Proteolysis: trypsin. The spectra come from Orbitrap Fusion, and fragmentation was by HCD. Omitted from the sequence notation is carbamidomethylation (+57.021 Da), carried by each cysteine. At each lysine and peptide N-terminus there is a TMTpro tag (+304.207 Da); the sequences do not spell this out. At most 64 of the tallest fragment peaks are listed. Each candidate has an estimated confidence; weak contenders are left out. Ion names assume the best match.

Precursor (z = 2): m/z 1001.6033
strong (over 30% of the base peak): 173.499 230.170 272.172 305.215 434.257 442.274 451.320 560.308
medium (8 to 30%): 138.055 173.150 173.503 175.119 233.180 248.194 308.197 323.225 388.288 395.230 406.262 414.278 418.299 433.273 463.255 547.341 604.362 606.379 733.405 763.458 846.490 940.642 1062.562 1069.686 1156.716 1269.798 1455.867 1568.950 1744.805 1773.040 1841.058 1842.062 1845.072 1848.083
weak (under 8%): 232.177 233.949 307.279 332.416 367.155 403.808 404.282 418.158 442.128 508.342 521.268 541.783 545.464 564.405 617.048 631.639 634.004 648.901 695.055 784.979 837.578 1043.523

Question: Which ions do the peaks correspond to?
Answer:
305.215	cleaved tag
406.262	a1
434.257	b1
451.320	y1
547.341	b2
604.362	b3
733.405	b4
784.979	y9^2+
846.490	b5
940.642	y3
1062.562	b7
1069.686	y4
1156.716	y5
1269.798	y6
1455.867	y8
1568.950	y9

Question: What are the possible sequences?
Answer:
- ELGELSEGKK (firm, 99%)

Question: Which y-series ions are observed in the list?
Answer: y1, y3, y4, y5, y6, y8 and y9.

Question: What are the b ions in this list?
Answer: b1, b2, b3, b4, b5 and b7.